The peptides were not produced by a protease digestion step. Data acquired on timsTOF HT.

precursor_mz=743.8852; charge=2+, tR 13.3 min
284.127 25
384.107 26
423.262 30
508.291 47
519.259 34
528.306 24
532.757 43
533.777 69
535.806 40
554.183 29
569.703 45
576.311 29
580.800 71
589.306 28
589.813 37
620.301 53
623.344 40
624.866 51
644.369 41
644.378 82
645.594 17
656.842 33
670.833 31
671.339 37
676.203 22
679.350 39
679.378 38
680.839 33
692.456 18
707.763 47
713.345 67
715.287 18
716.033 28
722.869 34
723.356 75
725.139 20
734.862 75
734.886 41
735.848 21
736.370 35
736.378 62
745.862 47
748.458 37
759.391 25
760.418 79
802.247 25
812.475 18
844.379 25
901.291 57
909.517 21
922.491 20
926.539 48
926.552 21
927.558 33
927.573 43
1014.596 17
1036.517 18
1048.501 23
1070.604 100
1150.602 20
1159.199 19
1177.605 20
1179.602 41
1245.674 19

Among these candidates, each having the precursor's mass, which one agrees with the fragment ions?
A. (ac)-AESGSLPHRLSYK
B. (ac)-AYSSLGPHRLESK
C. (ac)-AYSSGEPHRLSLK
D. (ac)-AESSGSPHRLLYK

Select D ((ac)-AESSGSPHRLLYK). Totals of matched b and y ions: 3 for A, 1 for B, 1 for C and 9 for D.

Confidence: probable
Marked peaks: y3 +LYK (423.262), y5 +RL (692.456), y7 +PH (926.552), y9 +GS (1070.604), y9(2+) (535.806), b10(2+) (532.757), b11 +L (1177.605), b11(2+) (589.306), b12(2+) +Y (670.833), y6-NH3 (812.475), y7-NH3 (909.517), b11-NH3(2+) (580.800), parent-H2O(2+) (734.886), b12(2+)+i (671.339)